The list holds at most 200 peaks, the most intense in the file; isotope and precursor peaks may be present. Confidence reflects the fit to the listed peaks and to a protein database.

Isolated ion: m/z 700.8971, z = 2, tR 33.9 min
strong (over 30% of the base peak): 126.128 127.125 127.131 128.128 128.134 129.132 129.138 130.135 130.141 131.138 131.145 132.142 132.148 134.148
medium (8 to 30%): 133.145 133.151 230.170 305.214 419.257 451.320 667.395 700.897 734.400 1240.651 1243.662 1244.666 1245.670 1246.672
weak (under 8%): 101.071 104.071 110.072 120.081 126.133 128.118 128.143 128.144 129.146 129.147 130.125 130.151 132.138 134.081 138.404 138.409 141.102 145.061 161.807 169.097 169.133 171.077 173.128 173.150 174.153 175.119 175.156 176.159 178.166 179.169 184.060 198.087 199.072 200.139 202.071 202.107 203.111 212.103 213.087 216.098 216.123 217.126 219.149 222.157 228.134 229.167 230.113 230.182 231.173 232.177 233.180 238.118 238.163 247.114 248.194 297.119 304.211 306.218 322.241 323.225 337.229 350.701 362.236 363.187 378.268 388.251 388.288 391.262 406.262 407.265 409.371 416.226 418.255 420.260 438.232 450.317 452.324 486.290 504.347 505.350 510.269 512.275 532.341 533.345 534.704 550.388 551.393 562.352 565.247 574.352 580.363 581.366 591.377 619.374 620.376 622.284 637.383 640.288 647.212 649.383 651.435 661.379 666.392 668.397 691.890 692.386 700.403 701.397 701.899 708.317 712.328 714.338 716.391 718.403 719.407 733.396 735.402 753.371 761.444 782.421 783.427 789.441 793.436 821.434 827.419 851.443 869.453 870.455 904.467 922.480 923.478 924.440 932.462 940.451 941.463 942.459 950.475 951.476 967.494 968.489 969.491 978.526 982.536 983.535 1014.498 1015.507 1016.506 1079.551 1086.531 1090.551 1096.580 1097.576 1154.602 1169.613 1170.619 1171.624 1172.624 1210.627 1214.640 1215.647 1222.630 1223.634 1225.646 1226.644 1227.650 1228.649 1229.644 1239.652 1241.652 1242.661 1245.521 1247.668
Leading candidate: [TMTpro]-NLSDSEK[TMTpro] (99%)
Mods: a TMTpro tag on the N-terminus and a TMTpro tag on K7; Molecular formula: C47[13C]14H103N11[15N]4O21; Calculated monoisotopic mass: 1399.7804 Da; Share of listed intensity explained: 83%; Backbone bonds with an ion: 6 of 6; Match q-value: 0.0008; Taxon: Homo sapiens; Neutral mass: 1399.780 Da; Order taken from the database: none
Fragment annotation:
* 451.32 = y1
* 580.36 = y2
* 667.40 = y3
* 782.42 = y4
* 869.45 = y5
* 982.54 = y6
* 419.26 = b1
* 532.34 = b2
* 619.37 = b3
* 734.40 = b4
* 821.43 = b5
* 950.48 = b6
* 562.35 = y2-H2O
* 649.38 = y3-H2O
* 851.44 = y5-H2O
* 716.39 = b4-H2O
* 932.46 = b6-H2O
* 391.26 = a1
* 504.35 = a2
* 591.38 = a3
* 793.44 = a5
* 922.48 = a6
* 691.89 = p-H2O²⁺
* 700.90 = p²⁺
* 305.21 = tag ion
* 126.13 = reporter ion
* 126.13 = reporter ion
* 127.13 = reporter ion
* 127.13 = reporter ion
* 128.13 = reporter ion
* 128.13 = reporter ion
* 128.14 = reporter ion
* 129.13 = reporter ion
* 129.14 = reporter ion
* 129.15 = reporter ion
* 130.14 = reporter ion
* 130.14 = reporter ion
* 131.14 = reporter ion
* 131.15 = reporter ion
* 132.14 = reporter ion
* 132.14 = reporter ion
* 132.15 = reporter ion
* 133.15 = reporter ion
* 133.15 = reporter ion
* 134.15 = reporter ion
* 306.22 = tag ion isotope
* 420.26 = b1 isotope
* 452.32 = y1 isotope
* 505.35 = a2 isotope
* 533.35 = b2 isotope
* 581.37 = y2 isotope
* 620.38 = b3 isotope
* 668.40 = y3 isotope
* 692.39 = p-H2O²⁺ isotope
* 701.40 = p²⁺ isotope
* 701.90 = p²⁺ 2nd isotope
* 735.40 = b4 isotope
* 783.43 = y4 isotope
* 870.46 = y5 isotope
* 923.48 = a6 isotope
* 951.48 = b6 isotope
* 983.54 = y6 isotope

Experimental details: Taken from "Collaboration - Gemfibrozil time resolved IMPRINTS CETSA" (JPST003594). Sample: Homo sapiens. The sample: strain: PC3; fraction: 7. The proteins underwent trypsin digestion. MS/MS on Q Exactive, fragmentation by HCD.